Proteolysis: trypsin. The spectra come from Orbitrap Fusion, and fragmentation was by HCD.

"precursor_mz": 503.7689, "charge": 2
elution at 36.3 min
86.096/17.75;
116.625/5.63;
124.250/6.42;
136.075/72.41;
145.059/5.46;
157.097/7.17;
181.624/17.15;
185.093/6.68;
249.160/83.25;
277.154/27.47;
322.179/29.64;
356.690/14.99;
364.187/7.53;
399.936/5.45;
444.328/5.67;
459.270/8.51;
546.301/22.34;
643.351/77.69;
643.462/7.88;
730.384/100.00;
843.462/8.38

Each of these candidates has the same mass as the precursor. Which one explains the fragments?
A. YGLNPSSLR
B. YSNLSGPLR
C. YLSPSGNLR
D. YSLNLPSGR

YLSPSGNLR, choice C.

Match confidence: almost certain
Peak annotations: 730.384 y7; 249.160 a2; 643.351 y6; 136.075 immonium Y; 322.179 y6++; 277.154 b2; 546.301 y5; 86.096 immonium L/I; 356.690 y7-H2O++; 459.270 y4; 843.462 y8; 364.187 b3; 157.097 int SP-CO; 185.093 int SP; 145.059 int SG